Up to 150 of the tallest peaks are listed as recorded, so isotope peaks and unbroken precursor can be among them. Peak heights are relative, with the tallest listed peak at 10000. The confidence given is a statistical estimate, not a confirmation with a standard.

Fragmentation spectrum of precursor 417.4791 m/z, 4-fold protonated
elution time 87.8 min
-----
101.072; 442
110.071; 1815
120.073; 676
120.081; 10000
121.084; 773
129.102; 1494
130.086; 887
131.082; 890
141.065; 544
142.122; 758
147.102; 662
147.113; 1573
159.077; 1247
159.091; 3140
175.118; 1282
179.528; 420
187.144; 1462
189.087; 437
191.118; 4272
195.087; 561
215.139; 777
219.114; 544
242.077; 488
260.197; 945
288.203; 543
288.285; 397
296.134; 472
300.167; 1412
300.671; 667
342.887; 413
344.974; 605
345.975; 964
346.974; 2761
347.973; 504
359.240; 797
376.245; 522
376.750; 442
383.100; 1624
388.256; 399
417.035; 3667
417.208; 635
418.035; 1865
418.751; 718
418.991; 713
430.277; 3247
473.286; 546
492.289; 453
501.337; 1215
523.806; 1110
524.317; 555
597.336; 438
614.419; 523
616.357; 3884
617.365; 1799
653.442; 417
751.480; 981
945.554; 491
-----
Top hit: LTGSDFTGHHLLQLK, 99%
Precursor mass error: +2.1 ppm
Cleavages seen: 10 of 14
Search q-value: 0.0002
Neutral mass: 1665.887 Da
Stretches of unproven order: L1-T2, G3-D5, G8-H9
Labelled peaks: 120.081 Imm-F; 110.071 Imm-H; 147.113 y_1; 129.102 y_1-H2O; 187.144 a_2; 501.337 y_4; 523.806 y_9²⁺; 751.480 y_6; 260.197 y_2; 130.086 y_1-NH3; 215.139 b_2; 121.084 Imm-F 13C; 473.286 y_8²⁺; 614.419 y_5; 376.245 y_6²⁺; 945.554 y_8; 296.134 TGH internal; 492.289 HLLQ internal; 376.750 y_6²⁺ 13C; 101.072 Imm-Q; 597.336 y_10²⁺; 388.256 y_3

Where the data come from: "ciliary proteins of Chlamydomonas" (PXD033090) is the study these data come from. The biological source of the sample is Chlamydomonas reinhardtii. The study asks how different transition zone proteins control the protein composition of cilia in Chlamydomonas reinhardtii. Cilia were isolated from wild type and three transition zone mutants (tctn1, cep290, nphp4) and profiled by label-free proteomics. Sample conditions: strain: 21gr (CC-1690, mt+); genotype: wild type; material: cilia. The peptides result from digestion with trypsin. Acquisition details: instrument Q Exactive HF, fragmentation HCD.